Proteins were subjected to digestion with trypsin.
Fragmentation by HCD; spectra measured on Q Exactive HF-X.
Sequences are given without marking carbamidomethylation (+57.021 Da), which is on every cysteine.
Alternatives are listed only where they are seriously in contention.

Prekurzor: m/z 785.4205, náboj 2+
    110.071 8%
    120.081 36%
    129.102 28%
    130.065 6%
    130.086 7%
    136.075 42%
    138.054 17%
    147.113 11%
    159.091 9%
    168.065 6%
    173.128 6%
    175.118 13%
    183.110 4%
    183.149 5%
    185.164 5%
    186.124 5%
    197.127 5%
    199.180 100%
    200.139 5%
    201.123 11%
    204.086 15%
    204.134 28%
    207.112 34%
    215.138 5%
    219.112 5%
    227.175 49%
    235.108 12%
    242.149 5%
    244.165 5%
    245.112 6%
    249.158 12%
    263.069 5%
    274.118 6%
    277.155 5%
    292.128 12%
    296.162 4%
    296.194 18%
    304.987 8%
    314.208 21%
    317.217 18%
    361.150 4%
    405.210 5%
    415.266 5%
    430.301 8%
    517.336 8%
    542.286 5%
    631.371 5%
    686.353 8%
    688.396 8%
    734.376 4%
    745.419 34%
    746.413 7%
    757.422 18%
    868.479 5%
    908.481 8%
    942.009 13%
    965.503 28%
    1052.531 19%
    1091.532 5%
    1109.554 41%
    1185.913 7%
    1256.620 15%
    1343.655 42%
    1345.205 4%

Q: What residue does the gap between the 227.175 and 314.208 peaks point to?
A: Subtraction gives 87.033, which matches the residue mass of serine (S) (87.032).

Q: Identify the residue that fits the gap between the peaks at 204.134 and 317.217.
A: The spacing of 113.083 matches leucine or isoleucine (L/I), whose residue mass is 113.084.

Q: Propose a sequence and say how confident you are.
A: IISFGSGYGGNSLLGK [confident, 99%]

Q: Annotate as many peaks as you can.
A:
ion	m/z
y1	147.113
y2	204.134
y3	317.217
y4	430.301
y5	517.336
y6	631.371
y7	688.396
y8	745.419
y9	908.481
y10	965.503
y11	1052.531
y12	1109.554
y13	1256.620
y14	1343.655
b2	227.175
b3	314.208
y1-H2O	129.102
y1-NH3	130.086
y2-H2O	186.124
b3-H2O	296.194
a2	199.180
internal-IS-CO	173.128
internal-IS-H2O	183.110
internal-IS	201.123
internal-SF-CO	207.112
internal-SF	235.108
internal-SFG-H2O	274.118
internal-SFG	292.128
internal-ISFG	405.210
imm. F	120.081
imm. Y	136.075

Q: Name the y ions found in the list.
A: y1, y2, y3, y4, y5, y6, y7, y8, y9, y10, y11, y12, y13 and y14.

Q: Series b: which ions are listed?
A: b2 and b3.

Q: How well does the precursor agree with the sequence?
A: Theory gives m/z 785.4172; the error is then +4.2 ppm.